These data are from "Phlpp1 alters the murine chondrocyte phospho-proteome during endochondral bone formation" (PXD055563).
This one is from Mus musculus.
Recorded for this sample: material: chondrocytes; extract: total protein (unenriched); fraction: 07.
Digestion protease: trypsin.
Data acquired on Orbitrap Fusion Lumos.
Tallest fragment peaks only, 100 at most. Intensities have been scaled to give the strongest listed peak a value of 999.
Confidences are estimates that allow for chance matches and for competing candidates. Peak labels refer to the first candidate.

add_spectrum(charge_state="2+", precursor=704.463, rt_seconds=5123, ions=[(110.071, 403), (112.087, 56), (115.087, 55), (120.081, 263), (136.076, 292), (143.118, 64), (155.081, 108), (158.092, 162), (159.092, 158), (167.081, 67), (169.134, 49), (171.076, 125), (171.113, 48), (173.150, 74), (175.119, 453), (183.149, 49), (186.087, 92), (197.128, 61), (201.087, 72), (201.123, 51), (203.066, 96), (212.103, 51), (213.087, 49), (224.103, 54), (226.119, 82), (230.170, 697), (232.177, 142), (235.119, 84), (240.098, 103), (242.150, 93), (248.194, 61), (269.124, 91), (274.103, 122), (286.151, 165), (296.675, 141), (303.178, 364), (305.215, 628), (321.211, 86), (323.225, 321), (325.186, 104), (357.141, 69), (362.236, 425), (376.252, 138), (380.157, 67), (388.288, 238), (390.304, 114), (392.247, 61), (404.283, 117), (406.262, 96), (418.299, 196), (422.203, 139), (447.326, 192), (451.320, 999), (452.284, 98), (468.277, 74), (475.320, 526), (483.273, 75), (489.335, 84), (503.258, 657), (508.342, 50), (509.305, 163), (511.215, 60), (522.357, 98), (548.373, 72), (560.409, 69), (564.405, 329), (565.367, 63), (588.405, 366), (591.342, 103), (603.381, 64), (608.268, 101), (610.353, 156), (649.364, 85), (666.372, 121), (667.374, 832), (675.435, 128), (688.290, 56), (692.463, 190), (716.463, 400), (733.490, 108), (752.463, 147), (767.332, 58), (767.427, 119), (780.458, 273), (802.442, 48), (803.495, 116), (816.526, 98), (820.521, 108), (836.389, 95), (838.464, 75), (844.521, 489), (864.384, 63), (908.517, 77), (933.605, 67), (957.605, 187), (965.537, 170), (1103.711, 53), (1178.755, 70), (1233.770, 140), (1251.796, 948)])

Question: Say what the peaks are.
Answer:
451.32  y1
564.41  y2
692.46  y3
820.52  y4
933.61  y5
362.24  b1
475.32  b2
588.41  b3
716.46  b4
844.52  b5
957.61  b6
675.44  y3-NH3
803.50  y4-NH3
447.33  a2
560.41  a3
816.53  a5
305.22  intact tag

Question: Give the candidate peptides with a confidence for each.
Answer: (+304.21)-GLLQQIK(+304.21) [0.98]

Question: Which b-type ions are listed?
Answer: b1, b2, b3, b4, b5 and b6.

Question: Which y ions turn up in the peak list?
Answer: y1, y2, y3, y4 and y5.

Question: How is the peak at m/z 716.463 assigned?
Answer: The peak at m/z 716.463 is b4: the first 4 residues (GLLQ), charge 1+.